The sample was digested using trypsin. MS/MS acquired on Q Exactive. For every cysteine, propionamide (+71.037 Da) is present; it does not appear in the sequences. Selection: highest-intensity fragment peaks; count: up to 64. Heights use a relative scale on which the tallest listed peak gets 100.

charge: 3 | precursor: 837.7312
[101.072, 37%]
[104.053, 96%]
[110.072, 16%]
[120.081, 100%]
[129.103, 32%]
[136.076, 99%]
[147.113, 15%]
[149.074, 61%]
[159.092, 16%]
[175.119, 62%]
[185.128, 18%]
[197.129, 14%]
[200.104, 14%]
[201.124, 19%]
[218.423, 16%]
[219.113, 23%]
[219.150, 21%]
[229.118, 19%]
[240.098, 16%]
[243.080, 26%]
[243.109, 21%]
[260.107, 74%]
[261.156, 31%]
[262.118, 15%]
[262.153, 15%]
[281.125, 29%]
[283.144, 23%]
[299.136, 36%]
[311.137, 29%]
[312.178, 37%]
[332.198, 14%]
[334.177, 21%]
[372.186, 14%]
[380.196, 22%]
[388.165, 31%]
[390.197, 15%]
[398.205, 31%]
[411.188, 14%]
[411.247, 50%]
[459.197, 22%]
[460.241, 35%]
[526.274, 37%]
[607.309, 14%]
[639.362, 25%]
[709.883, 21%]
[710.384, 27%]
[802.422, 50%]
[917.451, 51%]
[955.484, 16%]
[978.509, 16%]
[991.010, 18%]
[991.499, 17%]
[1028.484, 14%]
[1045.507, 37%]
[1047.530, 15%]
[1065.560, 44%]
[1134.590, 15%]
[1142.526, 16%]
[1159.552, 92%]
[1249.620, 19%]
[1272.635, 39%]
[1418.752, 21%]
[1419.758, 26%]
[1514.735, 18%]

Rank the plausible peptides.
MQQALDYFNQLNQDYLDVHR [very high, 99%]

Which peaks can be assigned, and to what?
101.072 Q immonium
104.053 M immonium
110.072 H immonium
120.081 F immonium
136.076 Y immonium
175.119 y1
185.128 int. AL
200.104 int. QA
201.124 int. LD-CO
229.118 int. LD
243.080 b2-NH3
243.109 int. NQ
260.107 b2
262.118 int. FN
283.144 int. YF-CO
311.137 int. YF
312.178 y2
388.165 b3
411.247 y3
526.274 y4
639.362 y5
802.422 y6
917.451 y7
1028.484 y8-NH3
1045.507 y8
1142.526 y9-NH3
1159.552 y9
1272.635 y10
1514.735 y12

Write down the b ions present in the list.
b2 and b3.

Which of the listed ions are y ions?
y1, y2, y3, y4, y5, y6, y7, y8, y9, y10 and y12.